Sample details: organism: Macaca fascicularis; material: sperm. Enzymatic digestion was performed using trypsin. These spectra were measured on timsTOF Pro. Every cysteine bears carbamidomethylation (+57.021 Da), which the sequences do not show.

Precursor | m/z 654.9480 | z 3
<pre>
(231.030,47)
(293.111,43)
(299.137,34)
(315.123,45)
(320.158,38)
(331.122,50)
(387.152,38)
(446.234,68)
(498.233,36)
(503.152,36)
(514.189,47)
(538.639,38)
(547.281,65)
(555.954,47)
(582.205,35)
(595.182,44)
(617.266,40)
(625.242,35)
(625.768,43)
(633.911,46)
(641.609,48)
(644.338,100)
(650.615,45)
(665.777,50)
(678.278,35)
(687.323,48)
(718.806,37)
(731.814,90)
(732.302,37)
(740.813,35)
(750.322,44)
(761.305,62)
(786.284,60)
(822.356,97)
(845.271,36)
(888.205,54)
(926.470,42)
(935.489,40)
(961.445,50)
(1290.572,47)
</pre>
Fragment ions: 446.234 = y4, 547.281 = y5, 644.338 = y6, 625.768 = y11²⁺, 740.813 = y13²⁺, 822.356 = y14²⁺, 320.158 = b3, 617.266 = y11-NH3²⁺, 731.814 = y13-H2O²⁺, 732.302 = y13-NH3²⁺, 331.122 = int(TDN), 498.233 = int(PTPAM)
Assignment: VGYYETDNYT[Dehydrated]MPTPAMK 0.15; VGYYET[Dehydrated]DNYTMPTPAMK 0.10; VGYYETD[Dehydrated]NYTMPTPAMK 0.10; VGYYE[Dehydrated]TDNYTMPTPAMK 0.05; something unlisted 0.60
Neutral mass: 1961.822 Da